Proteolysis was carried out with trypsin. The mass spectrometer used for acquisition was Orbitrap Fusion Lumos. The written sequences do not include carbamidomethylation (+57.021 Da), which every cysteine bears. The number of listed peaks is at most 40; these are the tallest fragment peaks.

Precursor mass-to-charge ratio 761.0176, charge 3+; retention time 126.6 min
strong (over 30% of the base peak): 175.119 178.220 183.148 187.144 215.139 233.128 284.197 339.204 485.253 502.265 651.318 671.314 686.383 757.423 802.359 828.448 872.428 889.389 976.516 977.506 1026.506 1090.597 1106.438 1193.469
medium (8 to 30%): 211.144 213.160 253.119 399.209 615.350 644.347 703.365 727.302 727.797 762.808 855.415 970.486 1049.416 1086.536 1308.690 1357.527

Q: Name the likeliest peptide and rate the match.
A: AAPLQYLAPYSGCSMGEYFR (firm, 99%)

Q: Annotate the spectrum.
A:
| m/z | ion |
|---|---|
| 671.314 | y5+ |
| 1193.469 | y10+ |
| 889.389 | y7+ |
| 339.204 | internal PLQ |
| 1106.438 | y9+ |
| 686.383 | internal PLQYLA |
| 757.423 | b7+ |
| 802.359 | y6+ |
| 485.253 | y3+ |
| 175.119 | y1+ |
| 502.265 | internal PLQY |
| 828.448 | b8+ |
| 762.808 | y13++ |
| 615.350 | internal PLQYL |
| 644.347 | b6+ |
| 1049.416 | y8+ |
| 727.302 | y12++ |

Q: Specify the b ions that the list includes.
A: b6, b7 and b8.

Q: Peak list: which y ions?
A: y1, y3, y5, y6, y7, y8, y9, y10, y12 and y13.

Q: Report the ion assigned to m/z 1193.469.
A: m/z: 1193.469 | Ion: y10+ | Description: the last 10 residues (SGCSMGEYFR), charge 1+